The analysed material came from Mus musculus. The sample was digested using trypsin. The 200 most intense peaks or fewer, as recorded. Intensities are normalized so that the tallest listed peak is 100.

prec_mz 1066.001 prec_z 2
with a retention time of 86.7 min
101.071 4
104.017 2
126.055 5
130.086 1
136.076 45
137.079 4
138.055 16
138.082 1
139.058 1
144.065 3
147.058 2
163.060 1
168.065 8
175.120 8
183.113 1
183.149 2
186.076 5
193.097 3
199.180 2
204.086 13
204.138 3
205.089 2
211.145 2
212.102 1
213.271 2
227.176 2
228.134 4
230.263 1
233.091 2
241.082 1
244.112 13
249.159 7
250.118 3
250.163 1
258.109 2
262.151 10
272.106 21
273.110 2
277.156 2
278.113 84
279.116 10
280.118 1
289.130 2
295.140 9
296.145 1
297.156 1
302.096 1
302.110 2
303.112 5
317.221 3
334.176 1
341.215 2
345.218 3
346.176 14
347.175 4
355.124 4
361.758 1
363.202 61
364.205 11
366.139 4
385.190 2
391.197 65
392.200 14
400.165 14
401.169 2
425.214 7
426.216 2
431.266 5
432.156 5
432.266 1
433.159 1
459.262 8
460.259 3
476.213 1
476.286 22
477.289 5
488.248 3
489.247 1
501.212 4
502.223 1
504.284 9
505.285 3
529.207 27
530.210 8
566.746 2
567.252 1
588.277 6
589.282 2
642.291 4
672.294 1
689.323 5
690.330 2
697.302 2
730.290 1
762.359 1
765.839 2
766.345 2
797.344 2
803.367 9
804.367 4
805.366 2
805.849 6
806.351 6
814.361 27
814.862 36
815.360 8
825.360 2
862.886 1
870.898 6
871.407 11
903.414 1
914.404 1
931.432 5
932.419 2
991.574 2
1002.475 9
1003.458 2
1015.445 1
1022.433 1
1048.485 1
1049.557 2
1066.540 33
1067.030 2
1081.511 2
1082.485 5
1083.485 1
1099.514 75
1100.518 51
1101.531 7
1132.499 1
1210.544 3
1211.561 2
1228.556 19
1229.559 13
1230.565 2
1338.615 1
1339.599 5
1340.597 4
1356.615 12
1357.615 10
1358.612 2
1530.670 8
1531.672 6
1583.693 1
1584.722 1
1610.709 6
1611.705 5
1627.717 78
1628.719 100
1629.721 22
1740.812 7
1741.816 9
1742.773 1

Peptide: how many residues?
It has 18 residues.

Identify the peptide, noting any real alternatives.
GGYILPC[Propionamide]QEPAQNTYYSR
Estimated confidence: 0.90
Alternatives: none in contention

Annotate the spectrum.
mz,ion
175.120,y1
262.151,y2
425.214,y3
588.277,y4
689.323,y5
803.367,y6
931.432,y7
1099.514,y9
1228.556,y10
1356.615,y11
1530.670,y12
765.839,y12++
1627.717,y13
814.361,y13++
1740.812,y14
870.898,y14++
278.113,b3
391.197,b4
504.284,b5
672.294,y5-NH3
914.404,y7-NH3
1081.511,y9-H2O
1082.485,y9-NH3
1210.544,y10-H2O
1338.615,y11-H2O
1339.599,y11-NH3
805.849,y13-NH3++
1015.445,b9-NH3
250.118,a3
363.202,a4
476.286,a5
183.149,internal LP-CO
199.180,internal IL-CO
211.145,internal LP
227.176,internal IL
244.112,internal PC[Propionamide]-CO
249.159,internal YI-CO
258.109,internal QE
272.106,internal PC[Propionamide]
277.156,internal YI
297.156,internal PAQ
303.112,internal C[Propionamide]Q
334.176,internal GYI
385.190,internal LPC[Propionamide]
400.165,internal PC[Propionamide]Q
432.156,internal C[Propionamide]QE
529.207,internal PC[Propionamide]QE
101.071,Q immonium
136.076,Y immonium
137.079,Y immonium 13C
250.163,internal YI-CO 13C
273.110,internal PC[Propionamide] 13C
279.116,b3 13C
280.118,b3 13C2
364.205,a4 13C
392.200,b4 13C
401.169,internal PC[Propionamide]Q 13C
426.216,y3 13C
433.159,internal C[Propionamide]QE 13C
477.289,a5 13C
505.285,b5 13C
530.210,internal PC[Propionamide]QE 13C
589.282,y4 13C
690.330,y5 13C
766.345,y12++ 13C
804.367,y6 13C
805.366,y6 13C2
806.351,y13-NH3++ 13C
814.862,y13++ 13C
815.360,y13++ 13C2
871.407,y14++ 13C
1083.485,y9-NH3 13C
1100.518,y9 13C
1229.559,y10 13C
1230.565,y10 13C2
1340.597,y11-NH3 13C
1357.615,y11 13C
1358.612,y11 13C2
1531.672,y12 13C
1628.719,y13 13C
1629.721,y13 13C2
1741.816,y14 13C

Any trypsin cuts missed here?
There are none.